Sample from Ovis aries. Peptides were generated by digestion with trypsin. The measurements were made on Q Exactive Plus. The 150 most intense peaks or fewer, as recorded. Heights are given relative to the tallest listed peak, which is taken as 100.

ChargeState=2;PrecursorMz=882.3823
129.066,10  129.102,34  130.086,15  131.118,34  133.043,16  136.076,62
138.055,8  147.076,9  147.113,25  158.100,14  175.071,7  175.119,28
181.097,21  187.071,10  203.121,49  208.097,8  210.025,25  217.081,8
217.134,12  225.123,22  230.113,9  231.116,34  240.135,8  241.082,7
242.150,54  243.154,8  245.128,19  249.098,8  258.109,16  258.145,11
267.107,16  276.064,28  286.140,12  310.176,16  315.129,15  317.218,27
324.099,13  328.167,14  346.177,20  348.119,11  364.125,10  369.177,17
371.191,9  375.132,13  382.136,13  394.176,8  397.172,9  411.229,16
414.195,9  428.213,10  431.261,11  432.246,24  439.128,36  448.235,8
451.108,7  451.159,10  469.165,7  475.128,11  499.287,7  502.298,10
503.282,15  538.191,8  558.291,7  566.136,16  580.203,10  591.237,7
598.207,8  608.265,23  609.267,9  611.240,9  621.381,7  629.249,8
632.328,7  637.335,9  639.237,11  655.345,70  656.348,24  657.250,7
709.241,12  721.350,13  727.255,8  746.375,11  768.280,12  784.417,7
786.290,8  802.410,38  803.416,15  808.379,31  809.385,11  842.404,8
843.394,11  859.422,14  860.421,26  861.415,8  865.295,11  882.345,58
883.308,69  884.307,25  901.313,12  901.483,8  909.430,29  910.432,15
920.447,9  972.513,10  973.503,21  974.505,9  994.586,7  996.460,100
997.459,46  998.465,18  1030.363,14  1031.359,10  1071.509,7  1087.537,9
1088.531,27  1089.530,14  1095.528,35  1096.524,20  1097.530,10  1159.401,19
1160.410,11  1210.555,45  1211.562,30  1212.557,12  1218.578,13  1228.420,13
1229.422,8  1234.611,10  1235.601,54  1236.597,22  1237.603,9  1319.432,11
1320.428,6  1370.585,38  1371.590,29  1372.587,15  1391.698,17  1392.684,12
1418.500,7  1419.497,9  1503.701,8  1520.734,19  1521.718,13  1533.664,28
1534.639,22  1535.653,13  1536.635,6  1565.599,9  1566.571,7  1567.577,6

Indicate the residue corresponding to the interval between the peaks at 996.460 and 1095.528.
With a residue mass of 99.068, valine (V) matches the gap of 99.068.

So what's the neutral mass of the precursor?
1762.750 Da, from (m/z − 1.00728) × 2.

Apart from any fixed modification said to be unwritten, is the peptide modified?
Yes, list carbamidomethylation on C4, carbamidomethylation on C11 and carbamidomethylation on C12.

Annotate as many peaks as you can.
m/z 133.04: Imm-C(cam)
m/z 136.08: Imm-Y
m/z 175.12: y1
m/z 203.12: a2
m/z 231.12: b2
m/z 375.13: internal C[Carbamidomethyl]DV
m/z 394.18: b3
m/z 439.13: internal YC[Carbamidomethyl]D
m/z 448.24: y3
m/z 591.24: y4-NH3
m/z 608.27: y4
m/z 609.27: y4+i
m/z 721.35: y5
m/z 808.38: y6
m/z 809.39: y6+i
m/z 909.43: y7
m/z 910.43: y7+i
m/z 996.46: y8
m/z 997.46: y8+i
m/z 998.47: y8+2i
m/z 1095.53: y9
m/z 1096.52: y9+i
m/z 1097.53: y9+2i
m/z 1210.56: y10
m/z 1211.56: y10+i
m/z 1212.56: y10+2i
m/z 1370.59: y11
m/z 1371.59: y11+i
m/z 1372.59: y11+2i

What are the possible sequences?
MVYC[Carbamidomethyl]DVSTSLC[Carbamidomethyl]C[Carbamidomethyl]IR (0.99)
Further peaks fit a co-eluting peptide: IQEGVFDINNEANGIK [z=2] - y1 147.11, b2 242.15, y3 317.22, b3 371.19, b4 428.21, y4 431.26, y5 502.30, y8 859.42, y9 972.51, y10 1087.54, y11 1234.61